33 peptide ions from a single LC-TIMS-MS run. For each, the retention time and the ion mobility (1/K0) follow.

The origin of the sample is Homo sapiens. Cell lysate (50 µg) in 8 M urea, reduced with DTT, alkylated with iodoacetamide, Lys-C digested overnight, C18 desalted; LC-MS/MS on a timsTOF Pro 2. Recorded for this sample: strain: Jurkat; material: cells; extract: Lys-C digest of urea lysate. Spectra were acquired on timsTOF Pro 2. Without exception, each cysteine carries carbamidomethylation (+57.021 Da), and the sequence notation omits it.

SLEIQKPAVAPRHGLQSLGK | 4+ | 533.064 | 24.4 min | 0.878
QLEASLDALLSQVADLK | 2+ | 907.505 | 53.1 min | 1.225
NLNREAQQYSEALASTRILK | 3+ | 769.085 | 32.7 min | 1.022
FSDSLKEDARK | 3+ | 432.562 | 16.4 min | 0.750
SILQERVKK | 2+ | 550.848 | 16.3 min | 0.901
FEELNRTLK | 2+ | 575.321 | 22.4 min | 0.918
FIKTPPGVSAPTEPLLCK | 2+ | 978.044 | 32.3 min | 1.168
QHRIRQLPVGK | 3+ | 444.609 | 15.0 min | 0.780
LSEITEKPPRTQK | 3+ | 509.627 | 16.8 min | 0.820
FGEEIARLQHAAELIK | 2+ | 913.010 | 36.4 min | 1.171
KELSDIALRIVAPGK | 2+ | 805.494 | 32.3 min | 1.102
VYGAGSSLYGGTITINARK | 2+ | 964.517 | 29.5 min | 1.210
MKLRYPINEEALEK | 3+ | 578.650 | 27.5 min | 0.877
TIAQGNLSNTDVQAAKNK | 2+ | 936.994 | 20.2 min | 1.235
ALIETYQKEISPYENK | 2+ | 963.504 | 30.2 min | 1.187
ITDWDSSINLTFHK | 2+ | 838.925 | 35.7 min | 1.109
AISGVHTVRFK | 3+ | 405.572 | 20.3 min | 0.713
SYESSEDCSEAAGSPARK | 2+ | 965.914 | 15.4 min | 1.086
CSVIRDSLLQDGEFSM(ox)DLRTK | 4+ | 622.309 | 33.2 min | 0.917
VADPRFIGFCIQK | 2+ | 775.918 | 33.9 min | 1.055
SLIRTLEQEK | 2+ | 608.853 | 25.7 min | 0.948
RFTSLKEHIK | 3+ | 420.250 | 16.4 min | 0.797
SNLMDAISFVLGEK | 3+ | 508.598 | 53.8 min | 0.795
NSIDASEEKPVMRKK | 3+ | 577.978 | 15.0 min | 0.825
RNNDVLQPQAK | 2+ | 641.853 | 16.4 min | 0.950
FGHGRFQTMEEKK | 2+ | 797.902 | 16.4 min | 1.030
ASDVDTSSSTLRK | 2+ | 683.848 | 15.4 min | 0.972
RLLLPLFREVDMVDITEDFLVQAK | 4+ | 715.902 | 53.0 min | 0.961
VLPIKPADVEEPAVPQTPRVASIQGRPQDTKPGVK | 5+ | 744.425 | 29.2 min | 1.046
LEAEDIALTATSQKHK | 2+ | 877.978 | 26.2 min | 1.185
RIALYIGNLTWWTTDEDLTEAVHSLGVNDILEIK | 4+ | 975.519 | 55.9 min | 1.123
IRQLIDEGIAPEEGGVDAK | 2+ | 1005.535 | 29.1 min | 1.186
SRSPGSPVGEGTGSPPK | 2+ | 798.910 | 16.4 min | 1.000